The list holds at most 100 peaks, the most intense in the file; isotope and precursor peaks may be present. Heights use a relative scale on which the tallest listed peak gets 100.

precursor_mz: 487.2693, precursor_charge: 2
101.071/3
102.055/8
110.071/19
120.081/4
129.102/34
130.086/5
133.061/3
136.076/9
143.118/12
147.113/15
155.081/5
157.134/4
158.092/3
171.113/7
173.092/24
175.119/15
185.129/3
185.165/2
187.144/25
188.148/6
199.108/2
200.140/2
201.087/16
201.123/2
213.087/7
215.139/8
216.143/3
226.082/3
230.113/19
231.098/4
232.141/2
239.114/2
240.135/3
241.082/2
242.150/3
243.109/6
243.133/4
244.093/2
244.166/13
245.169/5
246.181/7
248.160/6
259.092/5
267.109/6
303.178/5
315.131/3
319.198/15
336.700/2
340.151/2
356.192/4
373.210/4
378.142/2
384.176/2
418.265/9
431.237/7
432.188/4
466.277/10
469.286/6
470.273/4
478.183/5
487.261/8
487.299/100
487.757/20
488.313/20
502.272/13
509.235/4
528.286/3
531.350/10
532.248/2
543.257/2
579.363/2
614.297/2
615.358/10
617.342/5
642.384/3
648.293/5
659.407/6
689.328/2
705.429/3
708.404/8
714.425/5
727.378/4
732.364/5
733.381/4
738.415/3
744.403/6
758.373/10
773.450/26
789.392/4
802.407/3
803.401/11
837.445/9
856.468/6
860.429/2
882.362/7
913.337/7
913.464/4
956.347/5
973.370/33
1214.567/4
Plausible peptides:
1. AENQLVATK | 99%
Chemical formula: C41H72N12O15
Theoretical neutral mass: 972.5240 Da
Mass error: +0.0 ppm
Explained intensity: 23%
Bond coverage: 7 of 8
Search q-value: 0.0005
Stretches of unproven order: A1-E2
Assigned peaks: 147.113: y1 | 248.160: y2 | 319.198: y3 | 418.265: y4 | 531.350: y5 | 659.407: y6 | 773.450: y7 | 201.087: b2 | 315.131: b3 | 129.102: y1-H2O | 130.086: y1-NH3 | 201.123: y4-NH3++ | 642.384: y6-NH3 | 173.092: a2 | 356.192: NQL internal | 101.071: Imm-Q | 102.055: Imm-E

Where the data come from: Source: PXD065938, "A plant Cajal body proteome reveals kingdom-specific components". Organism(s): Nicotiana benthamiana. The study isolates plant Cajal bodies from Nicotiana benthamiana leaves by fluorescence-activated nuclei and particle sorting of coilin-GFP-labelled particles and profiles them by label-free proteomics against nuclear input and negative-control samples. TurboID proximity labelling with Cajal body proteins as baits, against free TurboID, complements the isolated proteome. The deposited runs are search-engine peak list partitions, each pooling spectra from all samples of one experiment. Recorded for this sample: material: leaf nuclear fractions and isolated Cajal bodies; extract: fluorescence-activated sorted nuclei and particles, crosslink reversed; method: label-free, Orbitrap Exploris 480, top20 HCD; pooled peak list. Digestion of the proteins employed trypsin. Fragment peaks have been charge-reduced to 1+ wherever their charge could be determined.